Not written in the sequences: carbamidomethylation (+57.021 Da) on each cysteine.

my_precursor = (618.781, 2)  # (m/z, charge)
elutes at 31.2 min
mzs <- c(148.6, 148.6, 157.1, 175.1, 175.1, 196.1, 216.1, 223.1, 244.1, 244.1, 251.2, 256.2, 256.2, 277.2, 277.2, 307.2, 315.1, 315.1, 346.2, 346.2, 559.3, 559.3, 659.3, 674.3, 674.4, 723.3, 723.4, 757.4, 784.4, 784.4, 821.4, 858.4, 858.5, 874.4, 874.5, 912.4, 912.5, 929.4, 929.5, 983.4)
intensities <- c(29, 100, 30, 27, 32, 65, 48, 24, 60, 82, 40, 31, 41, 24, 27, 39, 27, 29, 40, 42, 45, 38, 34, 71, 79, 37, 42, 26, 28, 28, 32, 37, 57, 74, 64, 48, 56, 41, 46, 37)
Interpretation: NEATM[Oxidation]DAAIER (confidence 0.90)
Modified residues: oxidation on M5 | Molecular formula: C48H81N15O21S | Intensity explained: 21% | Bonds covered: 6 of 10 | Precursor neutral mass: 1235.547 Da
Peak assignments:
175.1 y1+ +R
559.3 y5+
674.4 y6+ +D
821.4 y7+ +M[Oxidation]
244.1 b2+ +NE
315.1 b3+ +A
157.1 y1-H2O+
216.1 a2+

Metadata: Digestion of the proteins employed trypsin. MS used: Orbitrap Fusion Lumos. Fragments were measured at unit resolution, so match them within 0.5 m/z.